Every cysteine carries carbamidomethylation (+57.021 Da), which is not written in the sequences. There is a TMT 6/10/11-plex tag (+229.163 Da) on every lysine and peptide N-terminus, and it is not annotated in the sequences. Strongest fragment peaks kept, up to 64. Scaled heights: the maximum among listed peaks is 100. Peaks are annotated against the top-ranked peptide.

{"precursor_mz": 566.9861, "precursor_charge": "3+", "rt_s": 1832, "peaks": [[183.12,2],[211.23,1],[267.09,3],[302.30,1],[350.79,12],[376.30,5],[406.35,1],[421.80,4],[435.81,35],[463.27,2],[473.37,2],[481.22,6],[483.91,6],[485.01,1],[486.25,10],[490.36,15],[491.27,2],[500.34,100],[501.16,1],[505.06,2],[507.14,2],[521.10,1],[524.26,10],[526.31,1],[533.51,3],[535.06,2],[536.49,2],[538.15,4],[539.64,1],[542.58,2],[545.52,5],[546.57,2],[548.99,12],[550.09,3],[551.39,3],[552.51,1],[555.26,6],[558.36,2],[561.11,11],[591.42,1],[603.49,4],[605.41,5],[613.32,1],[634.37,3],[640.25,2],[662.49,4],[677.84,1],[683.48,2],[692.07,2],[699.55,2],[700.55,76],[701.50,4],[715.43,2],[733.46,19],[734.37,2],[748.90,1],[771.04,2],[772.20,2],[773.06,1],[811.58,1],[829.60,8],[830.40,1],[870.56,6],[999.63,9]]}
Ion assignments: y1 +K (376.30), y2 +N (490.36), y3 +I (603.49), y4 +P (700.55), y4²⁺ (350.79), y5 +E (829.60), y6²⁺ +H (483.91), b4 (634.37), b5 +V (733.46), b6 +H (870.56), b6²⁺ (435.81), b7 +E (999.63), b7²⁺ (500.34), b8²⁺ +P (548.99), b9²⁺ +I (605.41), b10²⁺ +N (662.49), y7-H2O²⁺ (524.26), b5-H2O (715.43), precursor-H2O³⁺ (561.11), y2 M+1 (491.27), y4 M+1 (701.50), b5 M+1 (734.37)
Leading candidate: DSTTVHEPINK
Estimated confidence: 99%
Monoisotopic mass: 1697.9354 Da
Share of listed intensity explained: 78%
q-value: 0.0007
From protein: Glutamyl-tRNA(Gln) amidotransferase subunit A, mitochondrial (QRSL1, Q9H0R6)
Location: 254-264
Taxon: Homo sapiens
Measured neutral mass: 1697.936 Da
Order not shown by the fragments: D1-T4

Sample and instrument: Sample: Homo sapiens. Recorded for this sample: run type: fraction series; strain: Jurkat; material: cells; health: T-cell acute lymphoblastic leukemia cell line; time: 4 hours; tmt channels: vehicle (DMSO) x3, ALV1 1 µM, ALV2 1 µM; fraction: 13. The protease used was trypsin. Spectra from Orbitrap Fusion Lumos, fragmentation method CID. Fragment tolerance: 0.5 m/z.